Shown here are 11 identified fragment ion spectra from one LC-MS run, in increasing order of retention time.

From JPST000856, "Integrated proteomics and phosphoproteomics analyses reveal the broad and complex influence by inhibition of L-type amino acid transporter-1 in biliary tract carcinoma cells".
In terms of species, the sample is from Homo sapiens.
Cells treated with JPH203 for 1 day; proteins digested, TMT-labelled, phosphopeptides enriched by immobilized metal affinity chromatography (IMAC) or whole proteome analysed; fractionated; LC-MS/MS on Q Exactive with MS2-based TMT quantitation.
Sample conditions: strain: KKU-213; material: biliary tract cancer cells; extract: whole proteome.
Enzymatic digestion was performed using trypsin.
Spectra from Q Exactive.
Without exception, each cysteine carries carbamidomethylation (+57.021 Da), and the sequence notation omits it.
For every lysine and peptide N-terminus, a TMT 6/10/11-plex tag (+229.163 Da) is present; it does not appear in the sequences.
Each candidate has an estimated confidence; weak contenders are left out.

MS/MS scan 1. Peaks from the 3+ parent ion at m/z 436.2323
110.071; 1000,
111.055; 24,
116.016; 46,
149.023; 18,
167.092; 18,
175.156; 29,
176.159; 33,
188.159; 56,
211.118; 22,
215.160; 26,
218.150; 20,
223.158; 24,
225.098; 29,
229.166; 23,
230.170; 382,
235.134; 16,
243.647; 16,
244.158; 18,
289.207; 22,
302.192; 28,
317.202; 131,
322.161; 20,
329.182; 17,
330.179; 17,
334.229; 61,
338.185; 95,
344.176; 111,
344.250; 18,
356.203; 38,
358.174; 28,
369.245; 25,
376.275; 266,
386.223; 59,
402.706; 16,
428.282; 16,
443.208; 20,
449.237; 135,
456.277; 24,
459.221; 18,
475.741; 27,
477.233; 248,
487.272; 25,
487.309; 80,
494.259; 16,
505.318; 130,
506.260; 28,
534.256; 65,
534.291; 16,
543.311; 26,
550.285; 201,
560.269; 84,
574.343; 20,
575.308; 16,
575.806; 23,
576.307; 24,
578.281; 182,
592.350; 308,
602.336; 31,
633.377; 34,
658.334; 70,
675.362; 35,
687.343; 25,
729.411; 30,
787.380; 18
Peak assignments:
110.071,imm. H
225.098,internal HS
230.170,whole tag
244.158,y2-18(2+)
289.207,a1
317.202,b1
356.203,y4-18(2+)
358.174,b4(2+)
376.275,y1
449.237,a2
459.221,b2-18
477.233,b2
487.309,y2-18
505.318,y2
550.285,a3
560.269,b3-18
574.343,y3-18
578.281,b3
592.350,y3
729.411,y4
Proposed peptide: SCTHSEK, high, 98%
Modifications: only the fixed ones | Calculated mass: 1305.6753 Da | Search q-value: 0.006 | Protein's organism: Homo sapiens

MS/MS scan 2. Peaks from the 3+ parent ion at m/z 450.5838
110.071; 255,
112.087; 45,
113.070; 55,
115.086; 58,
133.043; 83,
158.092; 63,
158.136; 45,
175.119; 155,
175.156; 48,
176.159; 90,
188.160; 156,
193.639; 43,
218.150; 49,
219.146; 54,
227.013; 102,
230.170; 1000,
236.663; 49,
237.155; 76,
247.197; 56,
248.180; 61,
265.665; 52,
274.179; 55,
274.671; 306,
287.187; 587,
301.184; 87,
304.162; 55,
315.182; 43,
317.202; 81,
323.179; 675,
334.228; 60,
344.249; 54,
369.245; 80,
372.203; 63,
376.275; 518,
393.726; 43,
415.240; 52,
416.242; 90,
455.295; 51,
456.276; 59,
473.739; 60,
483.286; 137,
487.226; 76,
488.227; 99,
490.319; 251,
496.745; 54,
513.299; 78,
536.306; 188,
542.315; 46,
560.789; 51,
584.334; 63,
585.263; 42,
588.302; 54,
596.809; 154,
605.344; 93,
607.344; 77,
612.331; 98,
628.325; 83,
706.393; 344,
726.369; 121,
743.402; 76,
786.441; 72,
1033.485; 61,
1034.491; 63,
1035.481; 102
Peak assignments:
112.087,imm. R-17
133.043,imm. C(cam)
193.639,b1(2+)
230.170,whole tag
315.182,b3(2+)
372.203,b4(2+)
376.275,y1
483.286,b2-17
536.306,y2
607.344,y3
612.331,b3-17
726.369,b4-17
743.402,b4
Proposed peptide: RNENACK, high, 98%
Modifications: only the fixed ones | Calculated mass: 1348.7287 Da | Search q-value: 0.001 | Protein's organism: Homo sapiens

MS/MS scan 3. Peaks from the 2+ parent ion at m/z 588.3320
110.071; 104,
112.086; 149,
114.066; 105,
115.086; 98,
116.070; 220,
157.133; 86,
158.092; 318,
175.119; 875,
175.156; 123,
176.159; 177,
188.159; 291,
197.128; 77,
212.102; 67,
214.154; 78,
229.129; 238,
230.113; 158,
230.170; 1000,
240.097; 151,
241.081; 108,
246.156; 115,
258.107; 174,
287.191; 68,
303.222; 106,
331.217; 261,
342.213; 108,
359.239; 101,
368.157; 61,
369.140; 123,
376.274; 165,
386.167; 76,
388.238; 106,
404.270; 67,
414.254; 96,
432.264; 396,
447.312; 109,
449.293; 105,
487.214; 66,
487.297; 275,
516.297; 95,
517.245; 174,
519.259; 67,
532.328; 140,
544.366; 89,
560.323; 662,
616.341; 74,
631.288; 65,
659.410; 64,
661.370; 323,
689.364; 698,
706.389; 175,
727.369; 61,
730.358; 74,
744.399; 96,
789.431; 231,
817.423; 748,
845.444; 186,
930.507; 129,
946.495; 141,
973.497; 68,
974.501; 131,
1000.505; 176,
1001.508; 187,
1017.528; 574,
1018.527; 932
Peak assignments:
112.086,imm. R-17
158.092,y1-17
175.119,y1
212.102,internal TQ-18
229.129,y2-17
230.113,internal TQ
230.170,whole tag
240.097,internal QE-18
246.156,y2
258.107,internal QE
303.222,a1
331.217,b1
342.213,y3-17
359.239,y3
368.157,internal QEQ-18
386.167,internal QEQ
404.270,a2
414.254,b2-18
432.264,b2
487.214,internal TQEQ
487.297,y4
532.328,a3
560.323,b3
616.341,y5
661.370,a4
689.364,b4
727.369,y6-17
744.399,y6
789.431,a5
817.423,b5
845.444,y7
930.507,b6
Proposed peptide: TTQEQLAR, high, 99%
Modifications: only the fixed ones | Calculated mass: 1174.6509 Da | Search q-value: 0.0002 | Protein's organism: Homo sapiens

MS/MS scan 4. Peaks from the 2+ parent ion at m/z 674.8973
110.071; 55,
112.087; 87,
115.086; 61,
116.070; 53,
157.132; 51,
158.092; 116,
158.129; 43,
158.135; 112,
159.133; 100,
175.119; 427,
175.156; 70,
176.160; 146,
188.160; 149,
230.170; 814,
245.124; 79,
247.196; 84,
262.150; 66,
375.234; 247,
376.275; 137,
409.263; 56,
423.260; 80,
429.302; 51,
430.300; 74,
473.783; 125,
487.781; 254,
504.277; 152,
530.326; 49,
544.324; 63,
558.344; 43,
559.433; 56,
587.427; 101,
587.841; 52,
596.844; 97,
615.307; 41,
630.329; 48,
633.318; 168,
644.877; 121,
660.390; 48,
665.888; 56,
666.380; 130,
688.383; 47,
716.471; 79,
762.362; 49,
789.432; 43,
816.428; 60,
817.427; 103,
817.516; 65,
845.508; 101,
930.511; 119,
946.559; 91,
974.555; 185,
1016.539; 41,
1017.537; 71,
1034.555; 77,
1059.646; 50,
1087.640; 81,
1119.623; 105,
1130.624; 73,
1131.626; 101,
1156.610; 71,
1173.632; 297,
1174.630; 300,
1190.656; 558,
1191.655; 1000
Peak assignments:
112.087,imm. R-17
158.092,y1-17
175.119,y1
230.170,whole tag
245.124,y2-17
262.150,y2
375.234,y3
487.781,b4(2+)
504.277,y4
544.324,b5(2+)
559.433,a1
587.427,b1
587.841,b6(2+)
615.307,y5-18
633.318,y5
665.888,parent-18(2+)
666.380,parent-17(2+)
716.471,b2
762.362,y6
817.516,a3
845.508,b3
946.559,a4
974.555,b4
1059.646,a5
1087.640,b5
Proposed peptide: KEEELSR, high, 99%
Modifications: only the fixed ones | Calculated mass: 1347.7764 Da | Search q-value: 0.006

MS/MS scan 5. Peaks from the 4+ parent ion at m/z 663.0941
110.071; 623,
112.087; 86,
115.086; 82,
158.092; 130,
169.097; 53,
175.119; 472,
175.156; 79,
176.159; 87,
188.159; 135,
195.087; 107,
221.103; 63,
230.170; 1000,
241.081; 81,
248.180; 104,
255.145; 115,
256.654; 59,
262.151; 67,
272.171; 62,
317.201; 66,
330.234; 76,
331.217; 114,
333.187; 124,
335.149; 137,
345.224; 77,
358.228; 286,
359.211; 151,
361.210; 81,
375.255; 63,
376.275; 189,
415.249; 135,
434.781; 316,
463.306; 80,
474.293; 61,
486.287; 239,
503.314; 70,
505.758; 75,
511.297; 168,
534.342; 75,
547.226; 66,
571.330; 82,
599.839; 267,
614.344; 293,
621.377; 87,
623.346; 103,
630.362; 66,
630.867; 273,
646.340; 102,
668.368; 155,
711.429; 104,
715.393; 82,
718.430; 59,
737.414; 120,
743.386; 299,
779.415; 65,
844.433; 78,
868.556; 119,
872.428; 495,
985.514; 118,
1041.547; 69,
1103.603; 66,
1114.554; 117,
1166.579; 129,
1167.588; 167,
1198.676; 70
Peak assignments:
110.071,imm. H
112.087,imm. R-17
158.092,y1-17
169.097,internal PA
175.119,y1
195.087,internal HG
230.170,whole tag
255.145,y2-17
272.171,y2
330.234,a1
358.228,b1
434.781,y6(2+)
486.287,b2
511.297,y5
571.330,y9(2+)
599.839,y10(2+)
614.344,b3
668.368,y11(2+)
715.393,a4
743.386,b4
844.433,a5
868.556,y6
872.428,b5
985.514,b6
1114.554,b7
1167.588,b8-18
1198.676,y10
Proposed peptide: QQQEELEAEHGTGDKPAAPR, high, 99%
Modifications: only the fixed ones | Calculated mass: 2648.3560 Da | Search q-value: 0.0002 | Protein's organism: Homo sapiens

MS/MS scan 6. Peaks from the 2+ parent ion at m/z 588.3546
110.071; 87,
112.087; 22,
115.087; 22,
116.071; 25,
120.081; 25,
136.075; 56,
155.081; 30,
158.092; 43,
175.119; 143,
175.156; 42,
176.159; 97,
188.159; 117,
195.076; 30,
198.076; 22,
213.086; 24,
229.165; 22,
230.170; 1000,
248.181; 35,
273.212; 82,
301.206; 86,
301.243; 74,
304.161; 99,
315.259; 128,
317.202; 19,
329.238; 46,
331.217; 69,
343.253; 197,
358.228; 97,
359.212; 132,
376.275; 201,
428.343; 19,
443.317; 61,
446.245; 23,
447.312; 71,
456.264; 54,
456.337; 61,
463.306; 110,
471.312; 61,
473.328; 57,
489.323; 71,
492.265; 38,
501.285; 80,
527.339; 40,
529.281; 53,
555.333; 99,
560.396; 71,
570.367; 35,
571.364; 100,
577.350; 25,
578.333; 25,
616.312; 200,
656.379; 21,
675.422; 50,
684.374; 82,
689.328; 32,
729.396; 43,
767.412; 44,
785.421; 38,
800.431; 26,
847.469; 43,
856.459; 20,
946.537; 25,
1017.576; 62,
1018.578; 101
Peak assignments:
230.170,whole tag
301.243,a1
329.238,b1
376.275,y1
447.312,y2
501.285,b3
560.396,y3
616.312,b4
675.422,y4
729.396,b5
800.431,b6
847.469,y6
Proposed peptide: VGDDIAK, high, 99%
Modifications: only the fixed ones | Calculated mass: 1174.6963 Da | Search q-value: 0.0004 | Protein's organism: Homo sapiens
Probably co-isolated: EPVETAVDNNSK, 3+, precursor 587.65. Ions: b2 456.264, y2 463.306, b3 555.333, y3 577.350, b4 684.374, b5 785.421, b6 856.459

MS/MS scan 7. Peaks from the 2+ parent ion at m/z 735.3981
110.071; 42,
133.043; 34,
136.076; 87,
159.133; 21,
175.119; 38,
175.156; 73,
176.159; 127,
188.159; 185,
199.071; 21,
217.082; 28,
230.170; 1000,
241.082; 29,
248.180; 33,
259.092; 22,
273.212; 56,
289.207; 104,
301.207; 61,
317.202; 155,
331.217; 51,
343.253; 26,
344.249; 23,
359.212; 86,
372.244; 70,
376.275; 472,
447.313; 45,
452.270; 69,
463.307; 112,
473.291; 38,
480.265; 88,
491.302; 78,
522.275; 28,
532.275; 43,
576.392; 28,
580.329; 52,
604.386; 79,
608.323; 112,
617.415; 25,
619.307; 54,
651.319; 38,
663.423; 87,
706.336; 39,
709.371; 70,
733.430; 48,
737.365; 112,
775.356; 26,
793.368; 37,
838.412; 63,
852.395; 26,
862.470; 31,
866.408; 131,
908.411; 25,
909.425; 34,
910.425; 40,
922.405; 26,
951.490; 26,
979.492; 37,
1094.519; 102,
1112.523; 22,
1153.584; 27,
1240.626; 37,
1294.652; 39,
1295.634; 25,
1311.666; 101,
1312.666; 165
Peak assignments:
136.076,imm. Y
230.170,whole tag
289.207,a1
317.202,b1
376.275,y1
452.270,a2
473.291,y2-18
480.265,b2
491.302,y2
580.329,a3
604.386,y3
608.323,b3
709.371,a4
733.430,y4
737.365,b4
838.412,a5
862.470,y5
866.408,b5
951.490,a6
979.492,b6
1094.519,b7
1153.584,y7
Proposed peptide: SYQEELDK, high, 99%
Modifications: only the fixed ones | Calculated mass: 1468.7815 Da | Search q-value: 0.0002 | Protein's organism: Homo sapiens

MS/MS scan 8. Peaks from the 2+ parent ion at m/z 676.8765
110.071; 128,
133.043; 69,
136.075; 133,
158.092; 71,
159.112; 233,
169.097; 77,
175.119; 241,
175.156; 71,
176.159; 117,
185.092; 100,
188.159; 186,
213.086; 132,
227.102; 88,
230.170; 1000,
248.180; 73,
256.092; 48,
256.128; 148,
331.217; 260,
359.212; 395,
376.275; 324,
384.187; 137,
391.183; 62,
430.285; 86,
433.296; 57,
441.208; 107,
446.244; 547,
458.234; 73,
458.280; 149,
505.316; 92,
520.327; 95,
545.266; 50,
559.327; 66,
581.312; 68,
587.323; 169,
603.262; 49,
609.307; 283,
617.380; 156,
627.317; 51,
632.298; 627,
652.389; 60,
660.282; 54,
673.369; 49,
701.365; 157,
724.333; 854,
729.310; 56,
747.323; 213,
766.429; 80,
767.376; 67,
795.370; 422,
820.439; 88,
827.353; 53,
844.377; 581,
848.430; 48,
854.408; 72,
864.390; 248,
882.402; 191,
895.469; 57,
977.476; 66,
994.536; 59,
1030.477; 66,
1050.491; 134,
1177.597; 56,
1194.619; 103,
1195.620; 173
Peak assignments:
230.170,whole tag
331.217,a1
359.212,b1
376.275,y1
430.285,a2
458.280,b2
505.316,y2
559.327,a3
587.323,b3
652.389,y3
673.369,a4
701.365,b4
766.429,y4
820.439,a5
848.430,b5
895.469,y5
977.476,b6
994.536,y6
Proposed peptide: EVENFEK, high, 99%
Modifications: only the fixed ones | Calculated mass: 1351.7389 Da | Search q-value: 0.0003

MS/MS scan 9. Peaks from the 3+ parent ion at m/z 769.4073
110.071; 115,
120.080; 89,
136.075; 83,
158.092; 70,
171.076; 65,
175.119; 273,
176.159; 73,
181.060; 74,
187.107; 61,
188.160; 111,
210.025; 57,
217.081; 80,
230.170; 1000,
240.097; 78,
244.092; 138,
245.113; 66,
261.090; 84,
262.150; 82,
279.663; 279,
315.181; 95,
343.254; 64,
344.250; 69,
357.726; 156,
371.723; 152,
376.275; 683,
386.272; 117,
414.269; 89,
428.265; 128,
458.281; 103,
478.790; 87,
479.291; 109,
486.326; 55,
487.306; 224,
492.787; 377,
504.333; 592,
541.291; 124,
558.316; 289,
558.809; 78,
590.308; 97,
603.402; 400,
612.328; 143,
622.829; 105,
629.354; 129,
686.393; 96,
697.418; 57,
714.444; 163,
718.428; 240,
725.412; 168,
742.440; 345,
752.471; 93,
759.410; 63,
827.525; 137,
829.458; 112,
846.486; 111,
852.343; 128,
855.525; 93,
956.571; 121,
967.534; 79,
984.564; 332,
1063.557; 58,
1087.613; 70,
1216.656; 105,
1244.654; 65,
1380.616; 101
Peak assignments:
217.081,internal ES
230.170,whole tag
244.092,internal QD
261.090,internal EM
279.663,b3(2+)
315.181,b4(2+)
371.723,b5(2+)
376.275,y1
386.272,b1
428.265,b6(2+)
486.326,y2-18
487.306,y2-17
492.787,b7(2+)
504.333,y2
541.291,b3-17
558.316,b3
603.402,y3
612.328,b4-17
622.829,b9(2+)
629.354,b4
714.444,a5
718.428,y4
725.412,b5-17
742.440,b5
827.525,a6
829.458,y5-17
846.486,y5
855.525,b6
956.571,a7
967.534,b7-17
984.564,b7
1216.656,a9
1244.654,b9
Proposed peptide: RGDALIEMESEQDVQK, high, 99%
Modifications: only the fixed ones | Calculated mass: 2305.1990 Da | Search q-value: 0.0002 | Protein's organism: Homo sapiens

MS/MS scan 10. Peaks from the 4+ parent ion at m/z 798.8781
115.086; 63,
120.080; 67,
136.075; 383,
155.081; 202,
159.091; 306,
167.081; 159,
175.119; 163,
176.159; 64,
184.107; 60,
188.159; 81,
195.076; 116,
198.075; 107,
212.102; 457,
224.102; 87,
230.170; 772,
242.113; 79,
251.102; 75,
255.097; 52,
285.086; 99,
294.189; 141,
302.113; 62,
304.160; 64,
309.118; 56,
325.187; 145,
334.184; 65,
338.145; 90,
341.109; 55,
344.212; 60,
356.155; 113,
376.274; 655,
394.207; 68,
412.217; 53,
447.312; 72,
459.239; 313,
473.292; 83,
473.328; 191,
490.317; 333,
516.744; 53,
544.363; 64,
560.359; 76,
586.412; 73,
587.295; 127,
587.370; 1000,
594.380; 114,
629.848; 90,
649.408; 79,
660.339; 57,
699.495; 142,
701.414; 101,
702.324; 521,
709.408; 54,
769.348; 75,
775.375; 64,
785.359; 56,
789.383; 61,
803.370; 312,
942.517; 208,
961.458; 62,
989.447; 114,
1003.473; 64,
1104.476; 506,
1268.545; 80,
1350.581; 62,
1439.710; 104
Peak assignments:
136.075,imm. Y
155.081,internal PG
159.091,imm. W
184.107,internal NP-28
212.102,internal NP
224.102,internal PGS-18
230.170,whole tag
242.113,internal PGS
294.189,y3(2+)
302.113,internal WD
325.187,internal PNL
344.212,b1
356.155,internal PGSN
376.274,y1
412.217,internal PNLS
459.239,b2
473.292,y2-17
490.317,y2
587.295,b3
587.370,y3
701.414,y4
702.324,b4
775.375,a5
785.359,b5-18
803.370,b5
942.517,y7
961.458,a6
989.447,b6
1104.476,b7
1350.581,b9-18
Proposed peptide: NDQDTWDYTNPNLSGQGDPGSNPNK, high, 99%
Modifications: only the fixed ones | Calculated mass: 3191.4798 Da | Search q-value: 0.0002 | Protein's organism: Homo sapiens

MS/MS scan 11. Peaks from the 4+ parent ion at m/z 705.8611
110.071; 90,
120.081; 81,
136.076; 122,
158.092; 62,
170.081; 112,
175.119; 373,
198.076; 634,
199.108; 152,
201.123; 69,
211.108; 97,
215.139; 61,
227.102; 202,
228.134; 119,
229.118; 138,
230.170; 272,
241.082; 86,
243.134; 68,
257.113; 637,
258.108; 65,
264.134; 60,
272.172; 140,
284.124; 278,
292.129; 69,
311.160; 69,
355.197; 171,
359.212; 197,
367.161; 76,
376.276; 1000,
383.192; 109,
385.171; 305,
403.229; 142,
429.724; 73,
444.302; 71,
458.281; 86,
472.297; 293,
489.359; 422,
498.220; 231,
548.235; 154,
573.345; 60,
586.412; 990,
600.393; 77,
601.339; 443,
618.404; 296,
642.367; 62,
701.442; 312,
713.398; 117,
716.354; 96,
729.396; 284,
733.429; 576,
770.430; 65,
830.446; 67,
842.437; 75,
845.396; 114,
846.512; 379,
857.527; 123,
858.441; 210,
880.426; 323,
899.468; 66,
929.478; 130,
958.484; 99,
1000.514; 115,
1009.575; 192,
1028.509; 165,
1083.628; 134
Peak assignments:
110.071,imm. H
158.092,y1-17
175.119,y1
230.170,whole tag
359.212,b1
403.229,y3
444.302,a2
472.297,b2
573.345,a3
601.339,b3
729.396,b4
830.446,a5
858.441,b5
880.426,y7
929.478,b6
1000.514,b7
Proposed peptide: EIEQEAAVELSQLRDPQHDLDR, fairly high, 90%
Modifications: only the fixed ones | Calculated mass: 2819.4253 Da | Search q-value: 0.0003 | Protein's organism: Homo sapiens